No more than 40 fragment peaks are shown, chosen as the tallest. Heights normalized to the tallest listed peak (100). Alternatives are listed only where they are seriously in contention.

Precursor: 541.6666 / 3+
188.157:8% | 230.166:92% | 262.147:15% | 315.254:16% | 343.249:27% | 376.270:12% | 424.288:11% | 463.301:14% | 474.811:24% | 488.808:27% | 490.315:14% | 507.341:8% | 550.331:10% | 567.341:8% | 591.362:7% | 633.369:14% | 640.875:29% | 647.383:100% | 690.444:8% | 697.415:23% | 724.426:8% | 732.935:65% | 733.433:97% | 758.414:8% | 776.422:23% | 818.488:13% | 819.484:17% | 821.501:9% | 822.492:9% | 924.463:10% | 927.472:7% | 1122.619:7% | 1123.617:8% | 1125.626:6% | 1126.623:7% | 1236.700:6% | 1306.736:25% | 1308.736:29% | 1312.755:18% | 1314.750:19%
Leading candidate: (tmt)-LFK(tmt)EPSSK(tmt)
Assignment confidence: 99%
Modified residues: a TMT 6/10/11-plex tag on the N-terminus, a TMT 6/10/11-plex tag on K3 and a TMT 6/10/11-plex tag on K8; Formula: C67[13C]12H130N13[15N]3O19; Calculated monoisotopic mass: 1622.0012 Da; Intensity explained: 46%; Bonds covered: 7 of 7; Order taken from the database: none
Fragment matches:
230.166 → cleaved tag
315.254 → a1
343.249 → b1
376.270 → y1
424.288 → b3^2
463.301 → y2
488.808 → b4^2
490.315 → b2
550.331 → y3
567.341 → y6^2
640.875 → y7^2
647.383 → y4
758.414 → y5-18
776.422 → y5

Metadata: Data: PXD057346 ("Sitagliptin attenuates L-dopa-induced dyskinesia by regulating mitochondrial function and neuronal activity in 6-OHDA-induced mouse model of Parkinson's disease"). organism=Mus musculus. Recorded for this sample: run type: fraction series; material: striatum; mixed conditions: vehicle + L-dopa and sitagliptin + L-dopa; fraction: fraction 01. The protein sample was treated with trypsin for digestion. The spectra come from Orbitrap Exploris 240, and fragmentation was by HCD.